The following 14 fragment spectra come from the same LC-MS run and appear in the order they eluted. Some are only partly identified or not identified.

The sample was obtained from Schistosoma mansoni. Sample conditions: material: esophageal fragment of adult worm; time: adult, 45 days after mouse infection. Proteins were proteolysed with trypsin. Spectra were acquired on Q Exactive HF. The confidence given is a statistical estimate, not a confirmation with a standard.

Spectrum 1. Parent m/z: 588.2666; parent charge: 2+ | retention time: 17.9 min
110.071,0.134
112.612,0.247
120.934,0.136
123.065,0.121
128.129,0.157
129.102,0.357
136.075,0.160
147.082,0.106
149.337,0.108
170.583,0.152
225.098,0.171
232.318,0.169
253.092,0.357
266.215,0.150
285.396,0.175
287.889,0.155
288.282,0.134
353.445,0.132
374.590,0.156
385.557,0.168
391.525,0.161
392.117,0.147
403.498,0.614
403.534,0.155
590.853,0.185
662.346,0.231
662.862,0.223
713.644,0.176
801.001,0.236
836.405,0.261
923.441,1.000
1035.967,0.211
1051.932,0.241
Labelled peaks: 662.346 y6, 836.405 y8, 923.441 y9, 253.092 b2, 225.098 a2, 110.071 imm(H)
Candidate sequences:
  DHSSSSLASER: 70%

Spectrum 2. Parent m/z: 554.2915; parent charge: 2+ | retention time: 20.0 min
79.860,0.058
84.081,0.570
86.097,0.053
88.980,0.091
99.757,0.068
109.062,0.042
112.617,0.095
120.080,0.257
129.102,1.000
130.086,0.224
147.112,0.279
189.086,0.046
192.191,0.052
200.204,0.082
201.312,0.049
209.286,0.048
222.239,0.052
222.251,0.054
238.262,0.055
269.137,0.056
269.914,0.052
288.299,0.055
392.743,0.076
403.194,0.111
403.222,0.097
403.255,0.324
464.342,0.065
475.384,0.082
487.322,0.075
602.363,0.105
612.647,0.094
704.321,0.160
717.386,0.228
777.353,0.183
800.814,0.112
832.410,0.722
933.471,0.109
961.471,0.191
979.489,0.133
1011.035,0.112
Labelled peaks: 147.112 y1, 602.363 y5, 717.386 y6, 832.410 y7, 777.353 b6, 961.471 b8, 129.102 y1-H2O, 130.086 y1-NH3, 933.471 a8, 84.081 imm(K-NH3), 86.097 imm(L/I), 120.080 imm(F)
Candidate sequences:
  FKDDRDIAK: 95%
Theoretical neutral mass: 1106.5720 Da; From protein: Dynein light chain (A0A5K4FAR3); Position in protein: 34-42

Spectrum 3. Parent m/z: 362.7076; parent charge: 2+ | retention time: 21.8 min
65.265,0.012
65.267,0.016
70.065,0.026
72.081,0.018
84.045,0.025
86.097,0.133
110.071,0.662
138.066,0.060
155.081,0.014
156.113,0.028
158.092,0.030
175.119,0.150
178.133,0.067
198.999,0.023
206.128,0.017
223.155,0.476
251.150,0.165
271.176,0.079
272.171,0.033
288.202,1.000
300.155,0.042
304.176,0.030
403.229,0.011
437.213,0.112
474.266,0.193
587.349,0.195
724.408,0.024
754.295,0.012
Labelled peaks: no assignments
Candidate sequences: unidentified

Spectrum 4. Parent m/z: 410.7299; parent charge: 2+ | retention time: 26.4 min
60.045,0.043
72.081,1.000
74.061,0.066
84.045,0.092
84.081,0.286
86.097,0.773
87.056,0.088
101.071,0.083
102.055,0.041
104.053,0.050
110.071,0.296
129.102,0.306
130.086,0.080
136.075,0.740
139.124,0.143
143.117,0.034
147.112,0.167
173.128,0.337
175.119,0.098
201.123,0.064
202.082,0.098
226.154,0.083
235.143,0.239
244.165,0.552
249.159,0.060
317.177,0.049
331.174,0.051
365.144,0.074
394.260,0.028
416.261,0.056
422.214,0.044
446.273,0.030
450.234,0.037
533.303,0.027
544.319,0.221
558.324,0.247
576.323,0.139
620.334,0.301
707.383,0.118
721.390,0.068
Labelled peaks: 147.112 y1, 244.165 y2, 558.324 y5, 721.390 y6, 129.102 y1-H2O, 130.086 y1-NH3, 226.154 y2-H2O, 235.143 a2, 202.082 internal SN, 365.144 internal YSN, 60.045 imm(S), 72.081 imm(V), 84.081 imm(K-NH3), 86.097 imm(L/I), 87.056 imm(N), 136.075 imm(Y)
Candidate sequences:
  VYSNIPK: 75%

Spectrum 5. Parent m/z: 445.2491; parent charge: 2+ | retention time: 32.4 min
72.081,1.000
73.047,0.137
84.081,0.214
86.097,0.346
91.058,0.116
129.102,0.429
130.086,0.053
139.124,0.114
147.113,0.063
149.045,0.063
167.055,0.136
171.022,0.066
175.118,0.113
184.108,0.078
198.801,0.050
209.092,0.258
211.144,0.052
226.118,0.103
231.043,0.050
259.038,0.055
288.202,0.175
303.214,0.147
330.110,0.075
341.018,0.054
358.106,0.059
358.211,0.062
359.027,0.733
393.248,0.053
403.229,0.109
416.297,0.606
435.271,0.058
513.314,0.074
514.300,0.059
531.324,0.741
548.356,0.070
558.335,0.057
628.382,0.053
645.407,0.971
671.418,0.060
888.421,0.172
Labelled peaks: 175.118 y1, 558.335 y5, 671.418 y6, 86.097 imm(L/I)
Candidate sequences:
  M(ox)ALQALAR: 60%
  NFPGVVTR: 5%
Another sequence also explains some of the peaks.

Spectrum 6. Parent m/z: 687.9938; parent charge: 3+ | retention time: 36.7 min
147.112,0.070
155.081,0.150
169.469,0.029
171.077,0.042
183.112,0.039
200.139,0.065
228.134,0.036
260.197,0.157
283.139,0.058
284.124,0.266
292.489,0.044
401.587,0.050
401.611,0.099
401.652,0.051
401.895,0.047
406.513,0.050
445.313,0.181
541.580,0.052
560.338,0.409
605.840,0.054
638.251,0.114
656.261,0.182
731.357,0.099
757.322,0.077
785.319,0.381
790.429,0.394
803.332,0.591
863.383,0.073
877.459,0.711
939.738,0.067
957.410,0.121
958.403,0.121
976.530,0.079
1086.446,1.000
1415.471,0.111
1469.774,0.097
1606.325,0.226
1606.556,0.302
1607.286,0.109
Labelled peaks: 147.112 y1, 260.197 y2, 560.338 y5, 785.319 b6
Candidate sequences:
  (pyro)-QIWEMNFLDNNNNSVLK: 65%

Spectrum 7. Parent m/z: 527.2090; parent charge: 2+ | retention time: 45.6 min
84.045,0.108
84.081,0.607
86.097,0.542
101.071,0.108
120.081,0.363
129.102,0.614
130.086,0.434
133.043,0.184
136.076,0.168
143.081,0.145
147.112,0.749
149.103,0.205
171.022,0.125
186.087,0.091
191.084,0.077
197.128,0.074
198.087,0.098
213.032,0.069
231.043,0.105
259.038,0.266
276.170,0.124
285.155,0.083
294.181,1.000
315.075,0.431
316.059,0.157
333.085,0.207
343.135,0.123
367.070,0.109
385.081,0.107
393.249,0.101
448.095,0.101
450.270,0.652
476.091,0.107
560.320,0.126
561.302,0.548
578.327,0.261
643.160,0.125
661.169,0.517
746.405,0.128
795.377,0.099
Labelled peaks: no assignments
Candidate sequences: unassigned

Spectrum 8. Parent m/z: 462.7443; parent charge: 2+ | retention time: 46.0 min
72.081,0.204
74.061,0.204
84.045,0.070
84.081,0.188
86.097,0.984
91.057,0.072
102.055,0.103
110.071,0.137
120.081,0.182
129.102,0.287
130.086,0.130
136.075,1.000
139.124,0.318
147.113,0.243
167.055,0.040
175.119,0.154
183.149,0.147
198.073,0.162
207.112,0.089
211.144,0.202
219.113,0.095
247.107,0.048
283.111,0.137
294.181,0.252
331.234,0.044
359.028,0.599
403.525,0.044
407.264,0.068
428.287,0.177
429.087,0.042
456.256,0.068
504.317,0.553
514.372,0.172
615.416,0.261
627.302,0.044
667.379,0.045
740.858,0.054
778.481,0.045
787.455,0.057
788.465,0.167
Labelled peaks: 147.113 y1, 294.181 y2, 407.264 y3, 504.317 y4, 667.379 y5, 129.102 y1-H2O, 130.086 y1-NH3, 102.055 a1, 183.149 internal PL-CO, 211.144 internal PL, 84.045 imm(E-H2O), 84.081 imm(K-NH3), 86.097 imm(L/I), 120.081 imm(F), 136.075 imm(Y)
Candidate sequences:
  EGAYPLFK: 90%
Theoretical neutral mass: 923.4753 Da; From protein: AMP deaminase (A0A5K4F3M5); Position in protein: 18-25

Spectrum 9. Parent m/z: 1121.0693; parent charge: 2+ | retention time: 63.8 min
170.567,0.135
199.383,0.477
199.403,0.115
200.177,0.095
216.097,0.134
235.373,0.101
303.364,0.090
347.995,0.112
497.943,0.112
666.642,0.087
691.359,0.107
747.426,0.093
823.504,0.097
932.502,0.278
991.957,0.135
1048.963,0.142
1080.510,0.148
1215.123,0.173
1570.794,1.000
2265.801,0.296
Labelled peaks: no assignments
Candidate sequences: unknown

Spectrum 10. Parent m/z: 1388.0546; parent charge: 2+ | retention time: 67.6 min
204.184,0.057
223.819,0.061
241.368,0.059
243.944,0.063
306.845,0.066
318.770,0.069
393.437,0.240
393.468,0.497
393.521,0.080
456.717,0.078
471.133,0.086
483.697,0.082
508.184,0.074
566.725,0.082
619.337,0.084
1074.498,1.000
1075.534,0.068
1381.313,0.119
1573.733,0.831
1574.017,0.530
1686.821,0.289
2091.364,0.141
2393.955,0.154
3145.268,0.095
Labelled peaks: no assignments
Candidate sequences: none found

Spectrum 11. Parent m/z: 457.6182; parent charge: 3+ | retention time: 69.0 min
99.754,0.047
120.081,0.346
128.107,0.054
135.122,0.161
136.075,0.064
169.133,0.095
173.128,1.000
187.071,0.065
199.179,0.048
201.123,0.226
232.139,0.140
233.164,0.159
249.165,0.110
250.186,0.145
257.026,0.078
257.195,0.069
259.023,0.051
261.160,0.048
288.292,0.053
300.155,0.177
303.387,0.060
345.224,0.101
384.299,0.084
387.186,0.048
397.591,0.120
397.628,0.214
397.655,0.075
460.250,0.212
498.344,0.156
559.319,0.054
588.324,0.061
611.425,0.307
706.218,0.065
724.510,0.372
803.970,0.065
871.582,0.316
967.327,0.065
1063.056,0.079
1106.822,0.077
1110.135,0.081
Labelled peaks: no assignments
Candidate sequences: not identified

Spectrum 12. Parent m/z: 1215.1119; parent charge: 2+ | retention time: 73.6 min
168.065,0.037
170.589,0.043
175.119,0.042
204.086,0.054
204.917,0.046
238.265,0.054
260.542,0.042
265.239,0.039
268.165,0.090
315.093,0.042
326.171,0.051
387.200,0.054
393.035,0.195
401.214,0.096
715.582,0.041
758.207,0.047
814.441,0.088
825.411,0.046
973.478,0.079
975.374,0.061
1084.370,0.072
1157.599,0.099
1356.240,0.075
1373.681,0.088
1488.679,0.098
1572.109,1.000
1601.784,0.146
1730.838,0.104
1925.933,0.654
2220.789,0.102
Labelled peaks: no assignments
Candidate sequences: unknown

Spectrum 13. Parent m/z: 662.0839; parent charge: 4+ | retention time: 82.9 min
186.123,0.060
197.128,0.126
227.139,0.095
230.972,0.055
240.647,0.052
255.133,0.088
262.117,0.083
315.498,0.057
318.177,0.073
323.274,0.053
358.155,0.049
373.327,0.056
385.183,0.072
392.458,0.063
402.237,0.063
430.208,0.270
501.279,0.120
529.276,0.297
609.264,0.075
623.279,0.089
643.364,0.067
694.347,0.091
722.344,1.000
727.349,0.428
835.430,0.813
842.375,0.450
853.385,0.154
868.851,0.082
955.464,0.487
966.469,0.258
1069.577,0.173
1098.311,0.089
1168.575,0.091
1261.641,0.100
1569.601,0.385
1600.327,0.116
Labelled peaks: no assignments
Candidate sequences: unidentified

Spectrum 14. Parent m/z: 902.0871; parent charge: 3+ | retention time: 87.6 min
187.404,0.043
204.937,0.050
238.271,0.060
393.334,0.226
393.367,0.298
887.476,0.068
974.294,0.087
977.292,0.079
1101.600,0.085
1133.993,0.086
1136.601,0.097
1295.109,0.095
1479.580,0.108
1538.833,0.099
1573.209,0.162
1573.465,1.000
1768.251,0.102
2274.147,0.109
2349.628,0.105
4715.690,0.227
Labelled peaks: no assignments
Candidate sequences: no confident match